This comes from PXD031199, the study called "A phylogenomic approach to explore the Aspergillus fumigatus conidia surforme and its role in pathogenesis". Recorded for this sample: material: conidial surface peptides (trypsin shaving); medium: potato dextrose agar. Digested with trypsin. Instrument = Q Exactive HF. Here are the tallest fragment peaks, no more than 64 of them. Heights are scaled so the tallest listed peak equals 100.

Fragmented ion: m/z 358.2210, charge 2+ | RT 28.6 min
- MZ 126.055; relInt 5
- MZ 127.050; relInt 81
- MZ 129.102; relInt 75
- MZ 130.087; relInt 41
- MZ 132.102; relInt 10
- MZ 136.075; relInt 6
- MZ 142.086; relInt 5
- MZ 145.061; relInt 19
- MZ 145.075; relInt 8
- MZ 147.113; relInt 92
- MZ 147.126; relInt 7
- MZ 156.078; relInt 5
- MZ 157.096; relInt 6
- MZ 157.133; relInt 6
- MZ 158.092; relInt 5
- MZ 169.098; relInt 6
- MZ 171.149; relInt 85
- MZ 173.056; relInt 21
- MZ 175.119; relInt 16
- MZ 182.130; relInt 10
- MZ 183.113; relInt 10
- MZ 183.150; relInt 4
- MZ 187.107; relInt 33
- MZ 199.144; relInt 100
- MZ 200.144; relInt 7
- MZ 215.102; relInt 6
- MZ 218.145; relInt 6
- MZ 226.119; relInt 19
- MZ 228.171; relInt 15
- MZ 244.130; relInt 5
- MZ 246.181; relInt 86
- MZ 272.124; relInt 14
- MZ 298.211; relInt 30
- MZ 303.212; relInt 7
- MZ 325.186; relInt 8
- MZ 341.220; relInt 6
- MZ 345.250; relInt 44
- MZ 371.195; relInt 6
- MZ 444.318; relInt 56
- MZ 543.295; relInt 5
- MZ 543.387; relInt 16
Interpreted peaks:
199.144 int(VV)
147.113 y1
246.181 y2
171.149 int(VV-CO)
129.102 y1-H2O
444.318 y4
345.250 y3
130.087 y1-NH3
187.107 int(DV-CO)
298.211 int(VVV)
173.056 b2
145.061 a2
543.387 y5
228.171 y2-H2O
272.124 b3
215.102 int(DV)
371.195 b4
244.130 a3
Candidate peptides:
1. GDVVVVK - 99%
Chemical formula: C32H58N8O10 | Calculated monoisotopic mass: 714.4276 Da | Precursor mass error: -0.2 ppm | Explained intensity: 75% | Cleavages seen: 5 of 6 | Residues the ladder does not order: G1-D2